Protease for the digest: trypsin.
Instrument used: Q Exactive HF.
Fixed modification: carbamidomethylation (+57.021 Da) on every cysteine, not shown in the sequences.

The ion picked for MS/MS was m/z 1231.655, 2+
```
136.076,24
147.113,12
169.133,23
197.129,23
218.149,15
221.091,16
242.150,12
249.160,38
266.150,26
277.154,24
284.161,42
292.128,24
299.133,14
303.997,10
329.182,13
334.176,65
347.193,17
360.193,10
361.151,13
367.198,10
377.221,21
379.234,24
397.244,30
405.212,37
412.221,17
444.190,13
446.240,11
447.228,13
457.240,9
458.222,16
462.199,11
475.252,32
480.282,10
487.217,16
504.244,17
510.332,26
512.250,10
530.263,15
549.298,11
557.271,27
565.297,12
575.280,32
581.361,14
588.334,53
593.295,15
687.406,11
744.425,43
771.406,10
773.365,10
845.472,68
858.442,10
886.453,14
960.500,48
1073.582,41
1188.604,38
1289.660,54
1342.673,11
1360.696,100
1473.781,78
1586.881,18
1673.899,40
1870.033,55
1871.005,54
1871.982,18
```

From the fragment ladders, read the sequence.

A precursor at m/z 1231.655 with charge 2+ means a neutral mass of 2461.295 Da.

y-ion series, C-terminus onward, starting at 19.018 (water plus a proton):
y1 147.113: +128.095 = K
y2 218.149: +71.036 = A
y3 347.193: +129.044 = E
y4 475.252: +128.059 = Q
y5 588.334: +113.082 = L/I
y6 687.406: +99.072 = V
y7 744.425: +57.019 = G
y8 845.472: +101.047 = T
y9 960.500: +115.028 = D
y10 1073.582: +113.082 = L/I
y11 1188.604: +115.022 = D
y12 1289.660: +101.056 = T
y13 1360.696: +71.036 = A
y14 1473.781: +113.085 = L/I
y15 1586.881: +113.100 = L/I
y16 1673.899: +87.018 = S
y18 1870.033: +196.134 = maybe P + V; order not shown
The gap from the last y ion to the whole peptide (MH+) is 592.27, which corresponds to an unread stretch

b ions in order from the N-terminus, measured from a proton (1.007):
b2 277.154: +276.147 = maybe L/I + Y; order not shown
b3 334.176: +57.022 = G
b4 405.212: +71.036 = A
b6 593.295: +188.083 = maybe S + T; order not shown

These steps get as far as {276.147}GA{188.083}{196.134}SLLATDLDTGVLQEAK, leaving the gaps open. Leu and Ile weigh the same, so both are written L.

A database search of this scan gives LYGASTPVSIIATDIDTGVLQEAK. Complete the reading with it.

The gap of 276.147 is LY, calculated 276.147.
The gap of 188.083 is ST, calculated 188.080.
The gap of 196.134 is PV, calculated 196.121.
The peptide's calculated mass is 2461.295 Da.

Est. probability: 99%
Fragment ions: 136.076 imm. Y; 147.113 y1; 169.133 PV-CO internal; 197.129 PV internal; 218.149 y2; 221.091 YG internal; 242.150 LQ internal; 249.160 a2; 266.150 PVS-H2O internal; 277.154 b2; 284.161 PVS internal; 292.128 YGA internal; 329.182 y3-H2O; 334.176 b3; 347.193 y3; 377.221 a4; 397.244 PVSI internal; 405.212 b4; 457.240 y4-H2O; 458.222 y4-NH3; 475.252 y4; 510.332 PVSII internal; 565.297 a6; 575.280 b6-H2O; 588.334 y5; 593.295 b6; 687.406 y6; 744.425 y7; 771.406 b8-H2O; 845.472 y8; 858.442 b9-H2O; 960.500 y9; 1073.582 y10; 1188.604 y11; 1289.660 y12; 1342.673 y13-H2O; 1360.696 y13; 1473.781 y14; 1586.881 y15; 1673.899 y16; 1870.033 y18